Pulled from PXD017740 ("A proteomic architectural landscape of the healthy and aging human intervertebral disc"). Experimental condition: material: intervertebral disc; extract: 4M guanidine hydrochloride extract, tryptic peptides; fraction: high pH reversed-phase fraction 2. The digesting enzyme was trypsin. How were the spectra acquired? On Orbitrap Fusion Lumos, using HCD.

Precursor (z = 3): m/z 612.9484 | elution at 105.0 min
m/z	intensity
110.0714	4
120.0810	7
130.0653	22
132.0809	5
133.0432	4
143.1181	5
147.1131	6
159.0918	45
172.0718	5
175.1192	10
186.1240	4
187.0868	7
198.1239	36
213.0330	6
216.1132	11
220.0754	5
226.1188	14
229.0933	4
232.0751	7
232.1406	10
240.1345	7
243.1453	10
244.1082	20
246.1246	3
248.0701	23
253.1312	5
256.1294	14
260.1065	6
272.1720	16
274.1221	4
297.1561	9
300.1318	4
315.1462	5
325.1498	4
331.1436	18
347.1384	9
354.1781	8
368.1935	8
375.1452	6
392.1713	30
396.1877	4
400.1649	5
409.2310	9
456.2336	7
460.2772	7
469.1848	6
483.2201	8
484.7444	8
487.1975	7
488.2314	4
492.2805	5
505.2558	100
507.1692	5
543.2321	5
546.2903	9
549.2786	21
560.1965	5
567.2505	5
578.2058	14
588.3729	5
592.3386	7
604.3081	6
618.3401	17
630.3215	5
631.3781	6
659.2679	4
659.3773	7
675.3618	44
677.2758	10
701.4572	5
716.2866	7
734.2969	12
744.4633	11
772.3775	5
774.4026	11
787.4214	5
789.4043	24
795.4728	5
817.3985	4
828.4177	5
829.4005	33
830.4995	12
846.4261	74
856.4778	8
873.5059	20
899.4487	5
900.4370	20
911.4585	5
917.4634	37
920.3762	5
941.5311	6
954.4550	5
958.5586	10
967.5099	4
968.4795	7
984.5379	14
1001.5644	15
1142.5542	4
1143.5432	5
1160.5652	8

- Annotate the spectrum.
  175.1192: y1, 232.1406: y2, 392.1713: y3, 505.2558: y4, 253.1312: y4^2, 618.3401: y5, 675.3618: y6, 789.4043: y7, 846.4261: y8, 917.4634: y9, 1160.5652: y11, 630.3215: y12^2, 248.0701: b2, 347.1384: b3, 507.1692: b4, 578.2058: b5, 677.2758: b6, 734.2969: b7, 920.3762: b8, 375.1452: y3-NH3, 488.2314: y4-NH3, 772.3775: y7-NH3, 829.4005: y8-NH3, 900.4370: y9-NH3, 1143.5432: y11-NH3, 560.1965: b5-H2O, 659.2679: b6-H2O, 716.2866: b7-H2O, 220.0754: a2, 172.0718: int GN, 216.1132: int GW-CO, 229.0933: int GNG, 232.0751: int C(+57.02)A, 244.1082: int GW, 260.1065: int C(+57.02)V, 274.1221: int LC(+57.02), 300.1318: int AGNG, 315.1462: int GWA, 331.1436: int VC(+57.02)A, 133.0432: Imm-C(cam), 159.0918: Imm-W

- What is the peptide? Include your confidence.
  SC(+57.02)VC(+57.02)AVGWAGNGILC(+57.02)GR, probability 0.99

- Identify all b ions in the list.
  b2, b3, b4, b5, b6, b7 and b8.

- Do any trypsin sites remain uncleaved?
  The peptide contains none.